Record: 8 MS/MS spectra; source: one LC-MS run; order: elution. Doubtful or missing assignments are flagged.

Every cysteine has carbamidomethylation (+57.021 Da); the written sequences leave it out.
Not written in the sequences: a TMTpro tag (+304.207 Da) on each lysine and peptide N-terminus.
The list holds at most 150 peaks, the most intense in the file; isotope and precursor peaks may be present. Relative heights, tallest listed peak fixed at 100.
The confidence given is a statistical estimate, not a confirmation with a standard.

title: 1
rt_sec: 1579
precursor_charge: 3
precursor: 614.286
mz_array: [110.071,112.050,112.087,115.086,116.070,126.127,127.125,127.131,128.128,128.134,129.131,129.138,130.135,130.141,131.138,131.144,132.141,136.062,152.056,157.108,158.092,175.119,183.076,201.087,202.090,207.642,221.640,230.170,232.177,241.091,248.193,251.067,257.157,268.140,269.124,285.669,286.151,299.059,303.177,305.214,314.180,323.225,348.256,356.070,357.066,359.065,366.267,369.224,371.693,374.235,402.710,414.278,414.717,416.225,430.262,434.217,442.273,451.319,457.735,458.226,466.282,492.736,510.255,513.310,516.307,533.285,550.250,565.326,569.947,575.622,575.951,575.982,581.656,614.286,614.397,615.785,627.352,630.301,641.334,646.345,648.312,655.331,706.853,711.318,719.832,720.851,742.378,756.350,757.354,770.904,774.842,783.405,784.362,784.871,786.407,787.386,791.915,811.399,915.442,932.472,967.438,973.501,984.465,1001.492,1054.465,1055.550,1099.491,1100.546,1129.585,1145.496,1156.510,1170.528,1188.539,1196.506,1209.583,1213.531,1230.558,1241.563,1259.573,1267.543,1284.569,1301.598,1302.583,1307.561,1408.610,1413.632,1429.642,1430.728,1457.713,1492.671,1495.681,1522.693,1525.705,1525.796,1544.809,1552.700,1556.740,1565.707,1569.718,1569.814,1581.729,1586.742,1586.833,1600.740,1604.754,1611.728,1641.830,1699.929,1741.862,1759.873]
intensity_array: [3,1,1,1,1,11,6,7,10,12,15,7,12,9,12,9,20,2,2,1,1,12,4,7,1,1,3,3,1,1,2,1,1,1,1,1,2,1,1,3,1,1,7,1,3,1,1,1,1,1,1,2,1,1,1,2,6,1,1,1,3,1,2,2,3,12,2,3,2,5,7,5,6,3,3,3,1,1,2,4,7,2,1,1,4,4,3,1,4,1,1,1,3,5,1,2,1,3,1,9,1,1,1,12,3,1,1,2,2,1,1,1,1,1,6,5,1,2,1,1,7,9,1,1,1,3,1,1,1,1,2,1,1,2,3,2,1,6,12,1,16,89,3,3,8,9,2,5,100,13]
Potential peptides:
  HAGGDS[Phospho]QRDVMQR - confident, 99%
Formula: C64[13C]7H119N24[15N]2O27PS | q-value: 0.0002 | Species: Mus musculus | Order taken from the database: none
Ions assigned:
m/z 132.141: tag reporter
m/z 129.131: tag reporter
m/z 533.285: y4
m/z 130.135: tag reporter
m/z 175.119: y1
m/z 131.138: tag reporter
m/z 1001.492: y8-H3PO4
m/z 128.134: tag reporter
m/z 126.127: tag reporter
m/z 128.128: tag reporter
m/z 130.141: tag reporter
m/z 131.144: tag reporter
m/z 932.472: y7
m/z 1301.598: y12-H3PO4
m/z 129.138: tag reporter
m/z 127.131: tag reporter
m/z 648.312: y5
m/z 127.125: tag reporter
m/z 442.273: b1
m/z 720.851: b11-H3PO4++
m/z 305.214: whole tag
m/z 614.286: p+++
m/z 110.071: Imm-H
m/z 742.378: b5
m/z 811.399: b6-H3PO4
m/z 221.640: b1++
m/z 434.217: y3
m/z 513.310: b2
m/z 414.278: a1
m/z 655.331: b10-H3PO4++
m/z 787.386: y6-NH3
m/z 286.151: y2-NH3
m/z 303.177: y2
m/z 402.710: y6++
m/z 158.092: y1-NH3
m/z 630.301: y5-H2O
m/z 371.693: b5++
m/z 257.157: b2++
m/z 285.669: b3++
m/z 112.087: Imm-R-NH3
m/z 157.108: y1-H2O
m/z 1230.558: y11-H3PO4
m/z 627.352: b4
m/z 457.735: y7-H2O++
m/z 458.226: y7-NH3++
m/z 915.442: y7-NH3
m/z 314.180: b4++
m/z 786.407: y6-H2O

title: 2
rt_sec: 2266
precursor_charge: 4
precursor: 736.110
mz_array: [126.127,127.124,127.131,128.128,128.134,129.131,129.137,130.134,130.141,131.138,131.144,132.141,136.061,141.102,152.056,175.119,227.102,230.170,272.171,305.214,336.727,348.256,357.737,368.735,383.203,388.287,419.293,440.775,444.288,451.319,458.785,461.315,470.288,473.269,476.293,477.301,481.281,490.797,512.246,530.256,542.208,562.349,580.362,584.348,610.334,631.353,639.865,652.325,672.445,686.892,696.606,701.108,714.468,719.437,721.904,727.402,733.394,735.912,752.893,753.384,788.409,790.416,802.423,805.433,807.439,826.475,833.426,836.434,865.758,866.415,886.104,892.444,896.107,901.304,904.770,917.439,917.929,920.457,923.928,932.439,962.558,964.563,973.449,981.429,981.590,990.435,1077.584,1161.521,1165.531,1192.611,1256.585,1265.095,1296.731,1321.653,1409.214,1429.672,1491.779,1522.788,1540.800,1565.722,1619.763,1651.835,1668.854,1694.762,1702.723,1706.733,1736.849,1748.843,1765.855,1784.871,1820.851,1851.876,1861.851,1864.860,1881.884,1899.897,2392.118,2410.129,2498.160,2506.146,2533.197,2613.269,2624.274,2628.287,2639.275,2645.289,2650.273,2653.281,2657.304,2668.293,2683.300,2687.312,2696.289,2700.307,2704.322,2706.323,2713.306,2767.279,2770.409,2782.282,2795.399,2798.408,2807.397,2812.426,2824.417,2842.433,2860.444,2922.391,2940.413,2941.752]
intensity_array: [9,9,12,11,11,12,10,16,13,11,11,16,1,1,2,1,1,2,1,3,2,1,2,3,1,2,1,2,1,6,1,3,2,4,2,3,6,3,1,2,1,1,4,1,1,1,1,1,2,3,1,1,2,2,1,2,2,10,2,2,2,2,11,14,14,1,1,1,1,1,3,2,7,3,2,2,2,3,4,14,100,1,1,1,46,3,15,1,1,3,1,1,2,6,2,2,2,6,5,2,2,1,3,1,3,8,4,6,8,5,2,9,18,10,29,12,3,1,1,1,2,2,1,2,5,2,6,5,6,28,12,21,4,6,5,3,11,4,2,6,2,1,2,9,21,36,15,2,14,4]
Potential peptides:
  RPRPS[Phospho]TPAEEDEDDPEREK - leaning, 75%
  RPRPST[Phospho]PAEEDEDDPEREK - doubtful, 20%
Ions assigned for the leading candidate:
m/z 962.558: y5
m/z 981.590: b6-H3PO4
m/z 1881.884: b14-H3PO4
m/z 130.134: tag reporter
m/z 132.141: tag reporter
m/z 1077.584: y6
m/z 130.141: tag reporter
m/z 127.131: tag reporter
m/z 129.131: tag reporter
m/z 131.144: tag reporter
m/z 131.138: tag reporter
m/z 128.134: tag reporter
m/z 128.128: tag reporter
m/z 129.137: tag reporter
m/z 127.124: tag reporter
m/z 126.127: tag reporter
m/z 1522.788: b11-H3PO4
m/z 1321.653: y8
m/z 451.319: y1
m/z 580.362: y2
m/z 473.269: y5-NH3++
m/z 461.315: b1
m/z 990.435: b14++
m/z 368.735: y3++
m/z 1192.611: y7
m/z 305.214: whole tag
m/z 1565.722: y10
m/z 719.437: y3-NH3
m/z 440.775: b5-H3PO4++
m/z 357.737: b3++
m/z 714.468: b3
m/z 1651.835: b12-H3PO4
m/z 1694.762: y11
m/z 383.203: int. PER
m/z 973.449: y14-H2O++
m/z 542.208: int. PAEED
m/z 639.865: b9-H3PO4++
m/z 652.325: y8-H2O++
m/z 562.349: y2-H2O
m/z 512.246: int. PERE
m/z 981.429: b14-H2O++

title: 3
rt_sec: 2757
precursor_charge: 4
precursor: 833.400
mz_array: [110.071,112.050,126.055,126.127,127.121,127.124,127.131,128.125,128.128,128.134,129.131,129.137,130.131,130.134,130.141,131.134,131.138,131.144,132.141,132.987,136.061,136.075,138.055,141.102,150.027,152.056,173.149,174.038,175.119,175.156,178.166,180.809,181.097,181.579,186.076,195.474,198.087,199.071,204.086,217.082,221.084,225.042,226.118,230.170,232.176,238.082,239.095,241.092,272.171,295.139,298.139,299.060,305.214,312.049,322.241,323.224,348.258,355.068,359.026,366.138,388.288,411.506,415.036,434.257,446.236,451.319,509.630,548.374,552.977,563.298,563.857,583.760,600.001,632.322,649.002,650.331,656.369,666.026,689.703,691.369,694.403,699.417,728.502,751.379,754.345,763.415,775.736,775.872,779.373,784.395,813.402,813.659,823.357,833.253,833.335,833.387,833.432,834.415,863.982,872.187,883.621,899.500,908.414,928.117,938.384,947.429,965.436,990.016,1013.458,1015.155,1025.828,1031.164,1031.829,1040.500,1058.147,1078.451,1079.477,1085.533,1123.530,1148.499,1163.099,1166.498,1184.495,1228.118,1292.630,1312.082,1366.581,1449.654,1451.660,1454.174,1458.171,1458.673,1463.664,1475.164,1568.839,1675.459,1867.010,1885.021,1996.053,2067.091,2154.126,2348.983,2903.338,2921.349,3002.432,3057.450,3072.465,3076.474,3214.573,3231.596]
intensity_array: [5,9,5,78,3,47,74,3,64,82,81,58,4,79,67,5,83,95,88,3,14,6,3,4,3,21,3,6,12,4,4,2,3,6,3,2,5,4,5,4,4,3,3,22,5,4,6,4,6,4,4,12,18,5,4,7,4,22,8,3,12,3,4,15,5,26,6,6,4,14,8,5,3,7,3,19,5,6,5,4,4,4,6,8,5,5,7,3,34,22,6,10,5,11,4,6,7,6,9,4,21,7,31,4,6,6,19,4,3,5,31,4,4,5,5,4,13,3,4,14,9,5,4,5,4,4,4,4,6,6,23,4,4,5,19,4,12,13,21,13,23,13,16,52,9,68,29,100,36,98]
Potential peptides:
  EESEEGNSAES[Phospho]AAEERDQDKK - confident, 98%
Formula: C114[13C]21H220N31[15N]6O57P | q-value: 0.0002 | Species: Mus musculus | Order taken from the database: S8-E10, A13-E14, R16-D17, Q18-D19
Ions assigned:
m/z 131.144: tag reporter
m/z 132.141: tag reporter
m/z 131.138: tag reporter
m/z 128.134: tag reporter
m/z 129.131: tag reporter
m/z 130.134: tag reporter
m/z 126.127: tag reporter
m/z 127.131: tag reporter
m/z 130.141: tag reporter
m/z 128.128: tag reporter
m/z 129.137: tag reporter
m/z 127.124: tag reporter
m/z 779.373: b4
m/z 908.414: b5
m/z 451.319: y1
m/z 2154.126: y14-H3PO4
m/z 883.621: y2
m/z 1996.053: y12-H3PO4
m/z 650.331: b3
m/z 965.436: b6
m/z 305.214: whole tag
m/z 434.257: b1
m/z 1148.499: b8-H2O
m/z 563.298: b2
m/z 1079.477: b7
m/z 2067.091: y13-H3PO4
m/z 1867.010: y11-H3PO4
m/z 863.982: y9++
m/z 1163.099: y16-H3PO4++
m/z 563.857: y4++
m/z 751.379: y14+++
m/z 899.500: y10++
m/z 632.322: b3-H2O
m/z 509.630: y7+++
m/z 947.429: b6-H2O
m/z 131.134: tag reporter
m/z 1366.581: b10
m/z 130.131: tag reporter
m/z 699.417: y6++
m/z 128.125: tag reporter
m/z 600.001: y10+++
m/z 127.121: tag reporter

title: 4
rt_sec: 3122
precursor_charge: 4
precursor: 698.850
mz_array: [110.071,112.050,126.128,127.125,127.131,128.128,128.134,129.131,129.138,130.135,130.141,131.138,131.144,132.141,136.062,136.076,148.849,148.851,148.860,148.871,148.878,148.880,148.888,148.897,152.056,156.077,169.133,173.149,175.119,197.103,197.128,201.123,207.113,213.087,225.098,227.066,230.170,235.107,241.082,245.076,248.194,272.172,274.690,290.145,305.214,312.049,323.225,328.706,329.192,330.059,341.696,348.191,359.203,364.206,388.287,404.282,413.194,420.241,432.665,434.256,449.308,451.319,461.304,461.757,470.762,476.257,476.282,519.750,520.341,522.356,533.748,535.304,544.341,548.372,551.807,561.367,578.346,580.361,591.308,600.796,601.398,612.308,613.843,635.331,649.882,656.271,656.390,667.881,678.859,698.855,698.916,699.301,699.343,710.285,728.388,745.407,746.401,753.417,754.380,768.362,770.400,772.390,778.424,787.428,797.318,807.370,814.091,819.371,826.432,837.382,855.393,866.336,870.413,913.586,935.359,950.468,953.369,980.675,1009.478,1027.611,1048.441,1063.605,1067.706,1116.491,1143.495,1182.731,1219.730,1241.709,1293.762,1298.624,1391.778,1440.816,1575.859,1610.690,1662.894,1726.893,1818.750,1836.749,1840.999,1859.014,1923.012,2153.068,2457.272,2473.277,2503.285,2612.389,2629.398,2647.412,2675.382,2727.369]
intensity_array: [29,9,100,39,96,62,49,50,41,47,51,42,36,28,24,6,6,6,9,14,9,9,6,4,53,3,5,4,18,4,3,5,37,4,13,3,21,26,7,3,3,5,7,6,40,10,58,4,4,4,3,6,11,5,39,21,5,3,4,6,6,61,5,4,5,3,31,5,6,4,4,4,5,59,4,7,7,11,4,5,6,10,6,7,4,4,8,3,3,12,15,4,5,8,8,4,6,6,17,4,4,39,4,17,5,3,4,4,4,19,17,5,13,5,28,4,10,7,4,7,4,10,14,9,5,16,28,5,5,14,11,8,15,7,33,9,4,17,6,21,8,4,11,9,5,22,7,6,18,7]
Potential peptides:
  HSSSS[Phospho]PVSGTM[Oxidation]DKPVDLSTR - doubtful, 35%
  HS[Phospho]SSSPVSGTM[Oxidation]DKPVDLSTR - doubtful, 25%
  HSS[Phospho]SSPVSGTM[Oxidation]DKPVDLSTR - doubtful, 15%
  HSSS[Phospho]SPVSGTM[Oxidation]DKPVDLSTR - doubtful, 15%
Species: Mus musculus
Ions assigned for the leading candidate:
m/z 126.128: tag reporter
m/z 127.131: tag reporter
m/z 128.128: tag reporter
m/z 130.141: tag reporter
m/z 129.131: tag reporter
m/z 128.134: tag reporter
m/z 130.135: tag reporter
m/z 131.138: tag reporter
m/z 129.138: tag reporter
m/z 305.214: whole tag
m/z 772.390: b5-H3PO4
m/z 127.125: tag reporter
m/z 131.144: tag reporter
m/z 1662.894: y13-CH4SO
m/z 476.282: y4
m/z 110.071: Imm-H
m/z 132.141: tag reporter
m/z 1219.730: y8
m/z 1859.014: y15-CH4SO
m/z 175.119: y1
m/z 787.428: y7
m/z 1575.859: y12-CH4SO
m/z 1726.893: y13
m/z 1923.012: y15
m/z 770.400: y7-NH3
m/z 533.748: b7++
m/z 591.308: y5
m/z 667.881: y9++

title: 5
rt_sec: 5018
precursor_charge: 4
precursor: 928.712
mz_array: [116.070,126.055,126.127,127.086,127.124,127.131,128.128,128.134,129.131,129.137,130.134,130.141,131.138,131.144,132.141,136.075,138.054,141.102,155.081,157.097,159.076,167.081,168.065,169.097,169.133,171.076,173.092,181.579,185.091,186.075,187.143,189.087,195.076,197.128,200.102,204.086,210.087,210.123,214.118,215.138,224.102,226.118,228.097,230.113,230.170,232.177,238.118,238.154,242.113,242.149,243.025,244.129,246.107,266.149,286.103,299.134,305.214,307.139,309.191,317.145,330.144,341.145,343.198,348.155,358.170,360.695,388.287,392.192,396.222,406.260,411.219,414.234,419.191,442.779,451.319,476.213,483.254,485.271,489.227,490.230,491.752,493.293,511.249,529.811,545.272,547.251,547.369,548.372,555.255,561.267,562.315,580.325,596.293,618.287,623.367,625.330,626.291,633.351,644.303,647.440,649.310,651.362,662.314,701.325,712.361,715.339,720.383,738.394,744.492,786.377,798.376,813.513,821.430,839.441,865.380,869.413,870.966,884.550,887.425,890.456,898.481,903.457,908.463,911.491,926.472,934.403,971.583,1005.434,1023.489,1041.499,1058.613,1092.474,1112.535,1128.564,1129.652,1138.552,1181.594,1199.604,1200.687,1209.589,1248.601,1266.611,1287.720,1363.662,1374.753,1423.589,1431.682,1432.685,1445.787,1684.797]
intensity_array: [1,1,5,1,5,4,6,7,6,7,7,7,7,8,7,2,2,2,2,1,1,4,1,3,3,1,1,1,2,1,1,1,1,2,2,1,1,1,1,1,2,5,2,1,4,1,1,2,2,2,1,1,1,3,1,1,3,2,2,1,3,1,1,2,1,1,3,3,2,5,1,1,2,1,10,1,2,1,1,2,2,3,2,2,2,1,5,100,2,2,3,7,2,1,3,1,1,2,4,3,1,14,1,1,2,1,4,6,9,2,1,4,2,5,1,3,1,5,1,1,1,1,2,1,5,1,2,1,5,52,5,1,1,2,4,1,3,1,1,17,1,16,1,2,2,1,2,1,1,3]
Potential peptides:
  TSSASTSDPAGPSYAAATLQASSAASSAS[Phospho]PVPK - confident, 99%
Formula: C142[13C]14H254N37[15N]4O60P | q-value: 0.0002 | Species: Mus musculus | Order taken from the database: S13-A15, A16-A28
Ions assigned:
m/z 548.372: y2
m/z 1041.499: b8
m/z 1209.589: b10
m/z 1266.611: b11
m/z 651.362: b4
m/z 451.319: y1
m/z 744.492: y4
m/z 131.144: tag reporter
m/z 580.325: b3
m/z 129.137: tag reporter
m/z 132.141: tag reporter
m/z 131.138: tag reporter
m/z 130.134: tag reporter
m/z 128.134: tag reporter
m/z 130.141: tag reporter
m/z 738.394: b5
m/z 129.131: tag reporter
m/z 128.128: tag reporter
m/z 1058.613: y8-H3PO4
m/z 1023.489: b8-H2O
m/z 926.472: b7
m/z 226.118: int. PAG
m/z 127.124: tag reporter
m/z 839.441: b6
m/z 884.550: y6-H3PO4
m/z 406.260: b1
m/z 126.127: tag reporter
m/z 720.383: b5-H2O
m/z 813.513: y5-H3PO4
m/z 1129.652: y9-H3PO4
m/z 127.131: tag reporter
m/z 167.081: int. PS-H2O
m/z 169.133: int. PV-CO
m/z 305.214: whole tag
m/z 1181.594: a10
m/z 647.440: y3
m/z 169.097: int. PA
m/z 493.293: b2
m/z 1684.797: b15
m/z 562.315: b3-H2O
m/z 623.367: a4
m/z 330.144: int. PSY-H2O
m/z 908.463: b7-H2O
m/z 228.097: int. SSA-H2O
m/z 136.075: Imm-Y
m/z 141.102: int. PA-CO
m/z 185.091: int. PS
m/z 821.430: b6-H2O
m/z 242.113: int. GPS
m/z 1374.753: y12-H3PO4
m/z 971.583: y7-H3PO4
m/z 1363.662: b12
m/z 155.081: int. GP
m/z 561.267: int. PSYAAA
m/z 529.811: y8-H3PO4++
m/z 348.155: int. PSY
m/z 490.230: int. PSYAA
m/z 419.191: int. PSYA
m/z 242.149: int. LQ
m/z 224.102: int. GPS-H2O
m/z 633.351: b4-H2O
m/z 483.254: y6-NH3++
m/z 197.128: int. PV
m/z 200.102: int. QA
m/z 1287.720: y11-H3PO4
m/z 442.779: y6-H3PO4++
m/z 341.145: int. DPAG
m/z 1248.601: b11-H2O
m/z 911.491: y5
m/z 244.129: int. AAT
m/z 414.234: int. ATLQ
m/z 187.143: int. TL-CO
m/z 1138.552: b9
m/z 343.198: int. TLQ
m/z 317.145: int. ASSA
m/z 159.076: int. SA
m/z 215.138: int. TL
m/z 157.097: int. PS-CO
m/z 171.076: int. ST-H2O
m/z 230.113: int. SAA
m/z 189.087: int. ST
m/z 1200.687: y10-H3PO4
m/z 127.086: int. GP-CO
m/z 173.092: int. AT
m/z 898.481: a7
m/z 214.118: int. AAA
m/z 1445.787: y13-H3PO4
m/z 246.107: int. SSA

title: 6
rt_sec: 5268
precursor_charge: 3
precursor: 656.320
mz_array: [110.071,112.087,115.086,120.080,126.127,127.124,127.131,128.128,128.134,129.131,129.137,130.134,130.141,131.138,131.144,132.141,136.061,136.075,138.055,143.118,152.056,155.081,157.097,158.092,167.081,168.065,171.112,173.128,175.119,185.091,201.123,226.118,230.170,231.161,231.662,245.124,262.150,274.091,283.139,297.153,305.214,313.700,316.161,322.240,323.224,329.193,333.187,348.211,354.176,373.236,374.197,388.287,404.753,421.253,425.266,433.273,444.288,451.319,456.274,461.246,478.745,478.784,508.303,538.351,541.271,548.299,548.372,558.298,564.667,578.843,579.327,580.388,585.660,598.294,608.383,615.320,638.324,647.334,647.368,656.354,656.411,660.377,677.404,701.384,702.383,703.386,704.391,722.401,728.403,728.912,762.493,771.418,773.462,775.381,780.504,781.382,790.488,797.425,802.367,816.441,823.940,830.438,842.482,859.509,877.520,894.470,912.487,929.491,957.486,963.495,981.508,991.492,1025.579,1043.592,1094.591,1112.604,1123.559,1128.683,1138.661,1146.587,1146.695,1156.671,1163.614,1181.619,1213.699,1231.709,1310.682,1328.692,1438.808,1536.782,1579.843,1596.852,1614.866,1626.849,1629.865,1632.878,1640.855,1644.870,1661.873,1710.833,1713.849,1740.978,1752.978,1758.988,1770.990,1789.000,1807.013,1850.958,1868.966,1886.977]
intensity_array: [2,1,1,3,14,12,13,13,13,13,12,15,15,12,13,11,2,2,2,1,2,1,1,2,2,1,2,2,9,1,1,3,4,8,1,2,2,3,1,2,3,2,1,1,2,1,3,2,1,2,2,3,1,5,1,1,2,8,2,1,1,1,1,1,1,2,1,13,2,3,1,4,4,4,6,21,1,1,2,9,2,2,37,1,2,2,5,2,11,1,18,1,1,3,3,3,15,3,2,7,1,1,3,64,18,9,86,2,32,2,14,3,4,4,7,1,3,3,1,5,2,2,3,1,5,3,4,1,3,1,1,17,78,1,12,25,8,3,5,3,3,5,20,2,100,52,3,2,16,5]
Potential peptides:
  RFS[Phospho]LS[Phospho]PSLGPQASR - fairly confident, 95%
  RFS[Phospho]LSPS[Phospho]LGPQASR - doubtful, 5%
Formula: C73[13C]7H134N22[15N]2O29P2 | Species: Mus musculus | Order taken from the database: L4-S5, P6-S7
Ions assigned for the leading candidate:
m/z 912.487: y9
m/z 677.404: b3-H3PO4
m/z 957.486: b5-H3PO4
m/z 615.320: y6
m/z 790.488: b4-H3PO4
m/z 130.141: tag reporter
m/z 130.134: tag reporter
m/z 126.127: tag reporter
m/z 981.508: y10-H3PO4
m/z 129.131: tag reporter
m/z 128.128: tag reporter
m/z 127.131: tag reporter
m/z 131.144: tag reporter
m/z 128.134: tag reporter
m/z 558.298: y5
m/z 131.138: tag reporter
m/z 129.137: tag reporter
m/z 127.124: tag reporter
m/z 132.141: tag reporter
m/z 728.403: y7
m/z 175.119: y1
m/z 894.470: y9-H2O
m/z 231.161: b1++
m/z 1094.591: y11-H3PO4
m/z 608.383: b2
m/z 598.294: y6-NH3
m/z 580.388: a2
m/z 333.187: y3
m/z 305.214: whole tag
m/z 797.425: y8-H2O
m/z 120.080: Imm-F
m/z 775.381: b3
m/z 158.092: y1-NH3
m/z 262.150: y2
m/z 297.153: int. PQA
m/z 245.124: y2-NH3
m/z 1536.782: b11-H3PO4
m/z 354.176: int. GPQA
m/z 461.246: y4
m/z 112.087: Imm-R-NH3
m/z 541.271: y5-NH3
m/z 283.139: int. GPQ
m/z 231.662: b1++ 13C
m/z 316.161: y3-NH3

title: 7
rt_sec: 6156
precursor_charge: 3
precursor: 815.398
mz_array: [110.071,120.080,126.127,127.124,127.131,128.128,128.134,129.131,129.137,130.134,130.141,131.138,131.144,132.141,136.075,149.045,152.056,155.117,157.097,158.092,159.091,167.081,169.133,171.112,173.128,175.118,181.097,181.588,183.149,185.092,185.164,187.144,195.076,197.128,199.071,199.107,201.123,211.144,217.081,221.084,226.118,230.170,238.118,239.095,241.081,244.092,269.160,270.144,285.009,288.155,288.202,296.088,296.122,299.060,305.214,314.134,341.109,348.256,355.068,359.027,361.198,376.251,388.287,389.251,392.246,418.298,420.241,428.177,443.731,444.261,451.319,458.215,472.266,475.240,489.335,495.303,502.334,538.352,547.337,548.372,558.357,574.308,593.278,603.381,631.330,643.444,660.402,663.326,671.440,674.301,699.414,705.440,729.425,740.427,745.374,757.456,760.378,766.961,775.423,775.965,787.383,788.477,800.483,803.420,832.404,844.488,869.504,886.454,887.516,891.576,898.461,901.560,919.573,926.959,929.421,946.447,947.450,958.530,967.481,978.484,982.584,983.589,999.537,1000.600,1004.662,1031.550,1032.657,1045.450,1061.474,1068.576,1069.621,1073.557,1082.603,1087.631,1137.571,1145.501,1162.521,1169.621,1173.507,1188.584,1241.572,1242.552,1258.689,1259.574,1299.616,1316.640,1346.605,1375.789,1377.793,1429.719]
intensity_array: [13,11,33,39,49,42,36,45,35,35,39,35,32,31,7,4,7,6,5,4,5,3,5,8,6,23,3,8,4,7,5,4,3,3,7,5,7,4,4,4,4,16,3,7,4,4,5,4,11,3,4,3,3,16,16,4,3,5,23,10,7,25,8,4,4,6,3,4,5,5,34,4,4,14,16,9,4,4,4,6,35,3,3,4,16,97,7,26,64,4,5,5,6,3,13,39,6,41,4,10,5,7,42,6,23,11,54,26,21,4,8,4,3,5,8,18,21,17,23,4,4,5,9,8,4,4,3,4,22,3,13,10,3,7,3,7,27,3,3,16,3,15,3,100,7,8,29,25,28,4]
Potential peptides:
  ALS[Phospho]IESLSPTDNSNGVNWR - confident, 99%
Formula: C95[13C]7H164N27[15N]2O38P | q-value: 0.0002 | Species: Mus musculus | Order taken from the database: S3-E5, S6-L7
Ions assigned:
m/z 1259.574: y11
m/z 671.440: b4-H3PO4
m/z 127.131: tag reporter
m/z 129.131: tag reporter
m/z 128.128: tag reporter
m/z 800.483: b5-H3PO4
m/z 127.124: tag reporter
m/z 130.141: tag reporter
m/z 128.134: tag reporter
m/z 130.134: tag reporter
m/z 131.138: tag reporter
m/z 558.357: b3-H3PO4
m/z 129.137: tag reporter
m/z 126.127: tag reporter
m/z 131.144: tag reporter
m/z 132.141: tag reporter
m/z 1346.605: y12
m/z 1162.521: y10
m/z 376.251: b1
m/z 967.481: b6-H2O
m/z 832.404: y7
m/z 175.118: y1
m/z 1061.474: y9
m/z 887.516: b6-H3PO4
m/z 947.450: y8 13C
m/z 946.447: y8
m/z 489.335: b2
m/z 305.214: whole tag
m/z 631.330: y5
m/z 1242.552: y11-NH3
m/z 475.240: y3
m/z 745.374: y6
m/z 929.421: y8-NH3
m/z 1000.600: b7-H3PO4
m/z 171.112: int. PT-CO
m/z 898.461: b5
m/z 361.198: y2
m/z 199.071: int. ES-H2O
m/z 201.123: int. SL
m/z 1087.631: b8-H3PO4
m/z 185.092: int. SP
m/z 1145.501: y10-NH3
m/z 173.128: int. SL-CO
m/z 159.091: Imm-W
m/z 348.256: a1
m/z 199.107: int. PT
m/z 157.097: int. GV
m/z 158.092: y1-NH3
m/z 314.134: int. PTD
m/z 270.144: int. SLS-H2O
m/z 217.081: int. ES
m/z 458.215: y3-NH3
m/z 428.177: int. PTDN
m/z 574.308: y4
m/z 181.097: int. PT-H2O
m/z 167.081: int. SP-H2O
m/z 288.155: int. SLS
m/z 1241.572: y11-H2O
m/z 296.122: int. PTD-H2O

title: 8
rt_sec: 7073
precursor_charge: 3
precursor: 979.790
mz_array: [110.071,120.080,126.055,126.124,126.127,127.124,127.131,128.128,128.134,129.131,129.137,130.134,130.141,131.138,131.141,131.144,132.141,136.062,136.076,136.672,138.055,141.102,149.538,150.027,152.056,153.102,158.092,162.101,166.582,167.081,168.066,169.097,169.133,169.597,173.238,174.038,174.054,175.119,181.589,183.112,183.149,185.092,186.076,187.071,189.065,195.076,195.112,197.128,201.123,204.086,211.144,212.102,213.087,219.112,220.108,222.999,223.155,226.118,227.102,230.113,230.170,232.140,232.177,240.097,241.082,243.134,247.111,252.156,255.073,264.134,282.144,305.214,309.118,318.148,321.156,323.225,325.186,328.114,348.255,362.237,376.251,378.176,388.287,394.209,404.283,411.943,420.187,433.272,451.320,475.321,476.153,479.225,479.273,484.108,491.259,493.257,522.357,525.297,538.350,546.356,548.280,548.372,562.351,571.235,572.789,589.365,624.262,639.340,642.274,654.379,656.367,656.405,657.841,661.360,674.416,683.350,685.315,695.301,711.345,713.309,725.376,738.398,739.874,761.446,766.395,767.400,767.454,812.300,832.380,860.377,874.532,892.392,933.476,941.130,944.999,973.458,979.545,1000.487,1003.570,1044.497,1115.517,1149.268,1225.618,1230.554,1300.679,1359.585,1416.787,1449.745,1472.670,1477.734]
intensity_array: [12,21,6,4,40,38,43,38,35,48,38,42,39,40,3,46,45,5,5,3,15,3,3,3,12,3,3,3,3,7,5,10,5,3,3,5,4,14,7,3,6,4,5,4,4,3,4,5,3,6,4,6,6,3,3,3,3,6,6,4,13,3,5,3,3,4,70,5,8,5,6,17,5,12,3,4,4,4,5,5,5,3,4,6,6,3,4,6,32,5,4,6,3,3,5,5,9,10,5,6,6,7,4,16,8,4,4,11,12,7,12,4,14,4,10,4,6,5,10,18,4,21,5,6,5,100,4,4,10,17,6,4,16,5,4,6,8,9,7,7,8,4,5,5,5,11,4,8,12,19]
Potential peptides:
  AGLQSLETS[Phospho]GHLEDDFDMFALTR - leaning, 65%
  AGLQSLET[Phospho]SGHLEDDFDMFALTR - doubtful, 35%
Species: Mus musculus
Ions assigned for the leading candidate:
m/z 129.131: tag reporter
m/z 131.144: tag reporter
m/z 132.141: tag reporter
m/z 127.131: tag reporter
m/z 130.134: tag reporter
m/z 126.127: tag reporter
m/z 131.138: tag reporter
m/z 130.141: tag reporter
m/z 129.137: tag reporter
m/z 128.128: tag reporter
m/z 127.124: tag reporter
m/z 128.134: tag reporter
m/z 120.080: Imm-F
m/z 738.398: y6
m/z 305.214: whole tag
m/z 175.119: y1
m/z 1472.670: y12
m/z 110.071: Imm-H
m/z 1359.585: y11
m/z 674.416: b4
m/z 1000.487: y8
m/z 1115.517: y9
m/z 1003.570: b7
m/z 761.446: b5
m/z 433.272: b2
m/z 874.532: b6
m/z 546.356: b3
m/z 1230.554: y10
m/z 376.251: b1
m/z 348.255: a1
m/z 656.405: b4-H2O
m/z 126.124: tag reporter
m/z 158.092: y1-NH3
m/z 131.141: tag reporter

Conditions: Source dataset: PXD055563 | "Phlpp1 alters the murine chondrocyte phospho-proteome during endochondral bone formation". The sample analysed here came from Mus musculus. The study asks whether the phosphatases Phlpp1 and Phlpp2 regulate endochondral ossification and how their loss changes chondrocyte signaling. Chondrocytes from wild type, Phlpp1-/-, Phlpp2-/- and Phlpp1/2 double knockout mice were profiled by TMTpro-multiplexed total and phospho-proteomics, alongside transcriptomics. Experimental condition: material: chondrocytes; extract: phosphopeptide enriched (Fe-NTA); fraction: 08. The peptides result from digestion with trypsin. Instrument = Orbitrap Fusion Lumos.